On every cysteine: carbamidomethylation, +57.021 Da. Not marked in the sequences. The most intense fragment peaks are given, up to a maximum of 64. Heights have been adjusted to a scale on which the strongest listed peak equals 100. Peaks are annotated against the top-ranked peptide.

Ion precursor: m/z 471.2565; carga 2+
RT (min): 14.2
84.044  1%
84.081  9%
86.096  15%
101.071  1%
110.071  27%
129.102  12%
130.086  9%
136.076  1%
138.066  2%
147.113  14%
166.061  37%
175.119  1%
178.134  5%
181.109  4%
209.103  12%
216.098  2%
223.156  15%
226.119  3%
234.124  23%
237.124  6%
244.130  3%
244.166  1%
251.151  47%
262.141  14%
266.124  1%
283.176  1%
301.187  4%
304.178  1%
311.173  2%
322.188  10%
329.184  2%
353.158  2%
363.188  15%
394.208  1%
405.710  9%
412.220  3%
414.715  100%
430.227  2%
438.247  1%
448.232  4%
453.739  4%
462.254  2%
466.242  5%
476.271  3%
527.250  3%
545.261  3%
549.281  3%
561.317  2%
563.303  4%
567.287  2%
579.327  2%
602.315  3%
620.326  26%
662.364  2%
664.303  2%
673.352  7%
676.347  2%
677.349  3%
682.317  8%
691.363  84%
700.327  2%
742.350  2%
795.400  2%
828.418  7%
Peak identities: y8++ (414.715), y7+ (691.363), b2+ (251.151), imm. H (110.071), y6+ (620.326), a2+ (223.156), y3+ (363.188), imm. L/I (86.096), y1+ (147.113), y2+ (262.141), int(HA) (209.103), y1-H2O+ (129.102), b3+ (322.188), imm. K-NH3 (84.081), y1-NH3+ (130.086), y8-H2O++ (405.710), y8+ (828.418), y7-H2O+ (673.352), b5+ (466.242), int(HA-CO) (181.109), b5-H2O+ (448.232), y5+ (563.303), y4+ (476.271), y6-H2O+ (602.315), y2-H2O+ (244.130), b6+ (579.327), int(AGS) (216.098), b6-H2O+ (561.317), b7-H2O+ (662.364), b8+ (795.400), p-H2O++ (462.254), int(AGSL) (329.184), int(HAGS) (353.158), int(HAG) (266.124), a5+ (438.247), b3-H2O+ (304.178)
Top hit: IHAGSLTDK [high]
Modified residues: none; Formula: C40H68N12O14; Precursor mass error: +0.7 ppm; Intensity explained: 79%; Backbone bonds with an ion: 8 of 8; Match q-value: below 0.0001; Protein match: Microtubule-binding protein (TGME49_249990, A0A125YQ73); Protein positions: 150-158; Precursor neutral mass: 940.498 Da

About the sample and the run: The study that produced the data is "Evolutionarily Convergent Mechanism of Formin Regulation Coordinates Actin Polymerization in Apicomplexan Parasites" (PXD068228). The sample originates from Toxoplasma gondii ME49. Conditions of this sample: strain: ME49; extract: in-gel tryptic digest. The proteins were cleaved with trypsin. Acquisition instrument: Orbitrap Eclipse.